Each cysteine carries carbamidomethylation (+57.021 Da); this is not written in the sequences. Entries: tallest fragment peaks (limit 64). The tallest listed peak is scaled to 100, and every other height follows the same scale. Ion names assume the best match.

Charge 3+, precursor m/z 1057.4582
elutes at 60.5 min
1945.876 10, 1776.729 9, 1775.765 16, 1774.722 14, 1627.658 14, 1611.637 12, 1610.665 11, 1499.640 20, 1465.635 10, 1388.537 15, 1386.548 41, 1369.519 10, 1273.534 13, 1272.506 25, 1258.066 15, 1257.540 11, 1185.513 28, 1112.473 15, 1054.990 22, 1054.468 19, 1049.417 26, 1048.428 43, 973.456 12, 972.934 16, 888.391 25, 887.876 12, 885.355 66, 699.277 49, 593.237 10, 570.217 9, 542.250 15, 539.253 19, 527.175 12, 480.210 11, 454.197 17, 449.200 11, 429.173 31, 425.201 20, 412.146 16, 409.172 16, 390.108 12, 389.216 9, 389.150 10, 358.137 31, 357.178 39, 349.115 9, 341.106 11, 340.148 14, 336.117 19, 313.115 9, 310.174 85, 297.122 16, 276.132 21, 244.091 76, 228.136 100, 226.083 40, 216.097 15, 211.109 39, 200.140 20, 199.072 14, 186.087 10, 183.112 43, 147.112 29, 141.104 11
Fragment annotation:
  147.112 y1
  186.087 int. NA
  200.140 a2
  211.109 b2-NH3
  216.097 int. NE-CO
  226.083 int. NE-H2O
  228.136 b2
  244.091 int. NE
  276.132 int. FQ
  310.174 y2
  336.117 int. DYG
  340.148 b3-NH3
  357.178 b3
  358.137 int. NEN
  389.216 int. LFQ
  390.108 int. CND
  425.201 y3
  429.173 int. NENA
  449.200 int. DYGL
  454.197 b4-NH3
  539.253 y4
  542.250 b5
  593.237 y8(2+)
  699.277 y5
  885.355 y6
  887.876 y13(2+)
  972.934 y15(2+)
  1048.428 y7
  1054.468 y16(2+)
  1185.513 y18(2+)
  1257.540 y20(2+)
  1272.506 y9
  1369.519 y10-NH3
  1386.548 y10
  1499.640 y11
  1610.665 y12-NH3
Proposed peptides:
1) INENADGSFDYGLFQINSHYWCNDYK, probability 99%
PTMs: only the fixed ones
Precursor error: +0.5 ppm
Share of listed intensity explained: 71%
From protein: Lysozyme-like protein 6 (LYZL6, O75951)
Protein's organism: Homo sapiens
Precursor neutral mass: 3169.353 Da

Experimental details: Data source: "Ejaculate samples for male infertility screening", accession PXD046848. Species: Homo sapiens. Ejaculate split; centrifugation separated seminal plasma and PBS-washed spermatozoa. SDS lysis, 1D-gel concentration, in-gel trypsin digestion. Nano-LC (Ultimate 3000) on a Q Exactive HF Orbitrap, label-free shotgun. The sample: material: spermatozoa; clinical group: healthy normozoospermic fertile. Digestion of the proteins employed trypsin. Mass spectrometer used: Q Exactive HF.